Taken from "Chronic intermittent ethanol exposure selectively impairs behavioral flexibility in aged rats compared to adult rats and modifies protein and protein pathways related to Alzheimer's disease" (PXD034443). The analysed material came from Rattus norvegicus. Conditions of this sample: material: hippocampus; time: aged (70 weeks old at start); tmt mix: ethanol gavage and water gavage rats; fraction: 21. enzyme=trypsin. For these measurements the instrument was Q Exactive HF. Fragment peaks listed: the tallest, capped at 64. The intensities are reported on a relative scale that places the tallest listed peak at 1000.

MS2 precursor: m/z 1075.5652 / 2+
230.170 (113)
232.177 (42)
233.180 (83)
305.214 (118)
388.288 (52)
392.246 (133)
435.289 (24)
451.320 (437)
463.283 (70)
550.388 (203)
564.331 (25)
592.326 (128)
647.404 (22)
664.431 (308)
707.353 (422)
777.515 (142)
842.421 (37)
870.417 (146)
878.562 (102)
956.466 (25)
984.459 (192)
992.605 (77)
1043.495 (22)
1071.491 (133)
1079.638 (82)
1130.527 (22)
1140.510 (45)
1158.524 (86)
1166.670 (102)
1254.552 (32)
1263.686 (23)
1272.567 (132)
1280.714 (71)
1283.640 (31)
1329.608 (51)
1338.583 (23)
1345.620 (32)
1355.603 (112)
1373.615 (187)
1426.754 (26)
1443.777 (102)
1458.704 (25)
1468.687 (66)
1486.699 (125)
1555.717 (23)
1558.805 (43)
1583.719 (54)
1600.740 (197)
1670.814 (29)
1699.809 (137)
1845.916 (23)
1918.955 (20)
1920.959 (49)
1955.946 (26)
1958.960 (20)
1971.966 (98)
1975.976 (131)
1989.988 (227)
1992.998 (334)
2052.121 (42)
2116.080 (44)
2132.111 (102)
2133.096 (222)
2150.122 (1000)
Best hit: [+304.2071]-SAEDYNSSNTLNVK[+304.2071]
Posterior probability: 99%
Formula: C79[13C]14H150N20[15N]4O33
Calculated mass: 2149.1148 Da
Precursor error: +0.5 ppm
Explained intensity: 76%
Cleavages seen: 13 of 13
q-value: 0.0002
Neutral mass: 2149.116 Da
Assignments: 305.214 whole tag, 392.246 b1, 435.289 a2, 451.320 y1, 463.283 b2, 550.388 y2, 564.331 a3, 592.326 b3, 647.404 y3-NH3, 664.431 y3, 707.353 b4, 777.515 y4, 842.421 a5, 870.417 b5, 878.562 y5, 956.466 a6, 984.459 b6, 992.605 y6, 1043.495 a7, 1071.491 b7, 1079.638 y7, 1130.527 a8, 1140.510 b8-H2O, 1158.524 b8, 1166.670 y8, 1254.552 b9-H2O, 1263.686 y9-NH3, 1272.567 b9, 1280.714 y9, 1345.620 a10, 1355.603 b10-H2O, 1373.615 b10, 1426.754 y10-NH3, 1443.777 y10, 1458.704 a11, 1468.687 b11-H2O, 1486.699 b11, 1558.805 y11, 1583.719 b12-NH3, 1600.740 b12, 1670.814 y12-NH3, 1699.809 b13, 2150.122 p